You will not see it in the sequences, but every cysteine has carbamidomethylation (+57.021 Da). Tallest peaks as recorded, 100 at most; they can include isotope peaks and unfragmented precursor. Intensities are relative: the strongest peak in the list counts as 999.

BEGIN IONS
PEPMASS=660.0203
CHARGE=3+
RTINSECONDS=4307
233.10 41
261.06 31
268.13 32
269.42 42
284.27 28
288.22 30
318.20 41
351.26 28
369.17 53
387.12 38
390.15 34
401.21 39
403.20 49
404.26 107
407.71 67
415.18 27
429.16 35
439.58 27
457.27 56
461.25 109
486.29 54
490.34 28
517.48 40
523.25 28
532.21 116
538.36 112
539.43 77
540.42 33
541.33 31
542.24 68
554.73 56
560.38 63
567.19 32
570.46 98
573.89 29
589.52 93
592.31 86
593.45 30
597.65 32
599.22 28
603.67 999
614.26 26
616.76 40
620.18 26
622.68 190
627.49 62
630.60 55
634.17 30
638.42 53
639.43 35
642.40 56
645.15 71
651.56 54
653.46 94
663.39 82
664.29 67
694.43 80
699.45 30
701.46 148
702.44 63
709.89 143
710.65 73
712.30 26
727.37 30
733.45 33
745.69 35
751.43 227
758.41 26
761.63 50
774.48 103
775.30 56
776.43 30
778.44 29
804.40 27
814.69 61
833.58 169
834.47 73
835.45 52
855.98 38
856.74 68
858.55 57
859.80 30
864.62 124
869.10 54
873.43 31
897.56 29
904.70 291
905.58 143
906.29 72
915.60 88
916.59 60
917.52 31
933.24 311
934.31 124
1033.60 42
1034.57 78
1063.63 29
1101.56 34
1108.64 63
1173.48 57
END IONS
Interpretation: IGPYELQDFTLYHLLR
Chance of being right: 99%
Chemical formula: C94H140N22O25
Calculated monoisotopic mass: 1977.0360 Da
Precursor mass error: +1.6 ppm
Cleavages seen: 11 of 15
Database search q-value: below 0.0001
Organism: Cutibacterium granulosum
Precursor neutral mass: 1977.039 Da
Stretches of unproven order: D8-F9, T10-L11, H13-L14, L15-R16
Assignments:
* 603.67 = y14+++
* 933.24 = y15++
* 904.70 = y14++
* 622.68 = y15+++
* 701.46 = y5+
* 709.89 = y11++
* 538.36 = y4+
* 774.48 = y12++
* 653.46 = y10++
* 589.52 = y9++
* 915.60 = y7+
* 702.44 = y5+ M+1
* 560.38 = b5+
* 268.13 = b3+
* 288.22 = y2+
* 1063.63 = b9+

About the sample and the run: Organism of origin: Cutibacterium granulosum DSM 20700. The peptides result from digestion with trypsin. Instrument and fragmentation method: Orbitrap Fusion Lumos, CID. The fragment scans are low resolution (about ±0.5 m/z).